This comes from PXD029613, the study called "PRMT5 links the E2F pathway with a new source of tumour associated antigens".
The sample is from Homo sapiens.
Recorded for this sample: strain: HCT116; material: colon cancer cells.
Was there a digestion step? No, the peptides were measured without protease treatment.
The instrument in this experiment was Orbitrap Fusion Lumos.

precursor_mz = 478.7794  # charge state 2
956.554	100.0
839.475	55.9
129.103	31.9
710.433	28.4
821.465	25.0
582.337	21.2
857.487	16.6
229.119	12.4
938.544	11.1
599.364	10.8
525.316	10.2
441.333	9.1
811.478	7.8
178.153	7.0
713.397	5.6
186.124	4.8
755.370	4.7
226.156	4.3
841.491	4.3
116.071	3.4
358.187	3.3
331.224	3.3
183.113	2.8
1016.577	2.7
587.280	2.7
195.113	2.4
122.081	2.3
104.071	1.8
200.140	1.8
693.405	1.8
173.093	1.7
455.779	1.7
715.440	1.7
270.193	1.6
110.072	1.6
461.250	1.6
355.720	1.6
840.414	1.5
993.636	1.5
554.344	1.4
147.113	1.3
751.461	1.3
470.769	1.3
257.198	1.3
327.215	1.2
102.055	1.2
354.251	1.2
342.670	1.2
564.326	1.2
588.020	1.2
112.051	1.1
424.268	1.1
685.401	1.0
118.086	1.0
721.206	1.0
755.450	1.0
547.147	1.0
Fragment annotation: y1 (118.086), b2 (270.193), b3 (327.215), b4 (424.268), b5 (525.316), b6 (582.337), b7 (710.433), b7²⁺ (355.720), b8 (839.475), y2-H2O (229.119), b6-H2O (564.326), b7-NH3 (693.405), b8-H2O (821.465), a6 (554.344), a8 (811.478), prec (956.554), imm E (102.055)
Shortlist:
  RLGPTGKEV [high, 99%]
Modifications: none
Molecular formula: C41H73N13O13
Share of listed intensity explained: 63%